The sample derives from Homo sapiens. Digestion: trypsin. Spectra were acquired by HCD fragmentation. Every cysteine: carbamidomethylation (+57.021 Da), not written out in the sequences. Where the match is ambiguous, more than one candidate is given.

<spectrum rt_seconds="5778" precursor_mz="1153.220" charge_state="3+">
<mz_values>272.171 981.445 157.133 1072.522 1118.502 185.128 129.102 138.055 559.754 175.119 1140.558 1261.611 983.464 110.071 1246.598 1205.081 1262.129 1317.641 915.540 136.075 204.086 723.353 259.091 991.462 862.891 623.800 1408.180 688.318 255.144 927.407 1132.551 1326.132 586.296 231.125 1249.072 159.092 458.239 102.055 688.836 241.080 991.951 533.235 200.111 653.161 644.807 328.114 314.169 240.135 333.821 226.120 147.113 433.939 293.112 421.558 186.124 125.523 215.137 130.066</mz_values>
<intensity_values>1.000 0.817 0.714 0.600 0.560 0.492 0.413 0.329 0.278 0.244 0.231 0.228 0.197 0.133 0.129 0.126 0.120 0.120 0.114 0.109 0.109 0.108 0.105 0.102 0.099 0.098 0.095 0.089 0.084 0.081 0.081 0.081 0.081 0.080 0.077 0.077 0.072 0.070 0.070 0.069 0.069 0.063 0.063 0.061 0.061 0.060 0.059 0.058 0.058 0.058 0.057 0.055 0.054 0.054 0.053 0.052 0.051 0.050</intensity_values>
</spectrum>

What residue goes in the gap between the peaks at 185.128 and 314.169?
A difference of 129.041 is observed; it matches glutamate (E), residue mass 129.043.

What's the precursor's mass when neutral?
3456.638 Da, which is the difference m/z − 1.00728 multiplied by 3.

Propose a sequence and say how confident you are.
ALEESNYELEGKIKEWYEKHGNSHQGEPR [confident]

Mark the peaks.
y1 = 175.119, y2 = 272.171, y4 = 458.239, y5 = 586.296, y6 = 723.353, y9 = 981.445, y10 = 1118.502, y10 2+ = 559.754, y11 = 1246.598, y11 2+ = 623.800, y12 2+ = 688.318, y14 2+ = 862.891, y15 2+ = 927.407, y16 2+ = 991.462, y19 2+ = 1140.558, y20 2+ = 1205.081, y21 2+ = 1261.611, y22 2+ = 1326.132, b2 = 185.128, b3 = 314.169, y2-NH3 = 255.144, y22-NH3 2+ = 1317.641, a2 = 157.133, internal GK = 186.124, internal EE-H2O = 241.080, internal EE = 259.091, internal YE = 293.112, imm(E) = 102.055, imm(H) = 110.071, imm(Y) = 136.075, imm(W) = 159.092